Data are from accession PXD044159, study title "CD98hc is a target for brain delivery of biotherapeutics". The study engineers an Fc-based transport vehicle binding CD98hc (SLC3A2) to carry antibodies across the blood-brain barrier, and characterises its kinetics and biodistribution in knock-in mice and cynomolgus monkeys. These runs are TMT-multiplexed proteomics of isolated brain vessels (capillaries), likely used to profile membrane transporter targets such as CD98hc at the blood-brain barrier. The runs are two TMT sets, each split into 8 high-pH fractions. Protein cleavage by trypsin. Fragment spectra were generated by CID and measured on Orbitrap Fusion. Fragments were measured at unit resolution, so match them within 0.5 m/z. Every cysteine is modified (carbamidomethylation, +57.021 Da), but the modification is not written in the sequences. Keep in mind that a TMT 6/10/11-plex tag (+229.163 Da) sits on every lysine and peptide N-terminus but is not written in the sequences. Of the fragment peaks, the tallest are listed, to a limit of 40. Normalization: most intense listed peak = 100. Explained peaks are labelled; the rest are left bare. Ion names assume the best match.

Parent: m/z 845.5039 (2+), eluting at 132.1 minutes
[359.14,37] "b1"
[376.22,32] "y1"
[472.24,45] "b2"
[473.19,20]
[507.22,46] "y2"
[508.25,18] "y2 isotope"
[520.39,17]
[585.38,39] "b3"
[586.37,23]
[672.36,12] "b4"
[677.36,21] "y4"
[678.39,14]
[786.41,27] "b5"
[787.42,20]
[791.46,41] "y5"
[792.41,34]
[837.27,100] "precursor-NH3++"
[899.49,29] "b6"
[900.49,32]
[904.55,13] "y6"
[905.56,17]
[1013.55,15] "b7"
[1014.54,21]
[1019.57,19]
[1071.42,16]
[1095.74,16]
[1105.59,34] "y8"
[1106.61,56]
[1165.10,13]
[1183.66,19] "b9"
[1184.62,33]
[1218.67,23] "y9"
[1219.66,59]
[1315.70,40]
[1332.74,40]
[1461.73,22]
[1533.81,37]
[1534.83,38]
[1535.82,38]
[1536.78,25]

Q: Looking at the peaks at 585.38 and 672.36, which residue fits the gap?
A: Difference 86.98, in line with serine (S) (residue mass 87.03).

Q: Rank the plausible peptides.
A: {"EILSNINGIMK": "confident, 99%"}

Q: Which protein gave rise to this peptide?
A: Broad substrate specificity ATP-binding cassette transporter ABCG2 (ABCG2, Q9UNQ0), residues 62 to 72.

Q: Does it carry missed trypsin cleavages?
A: None.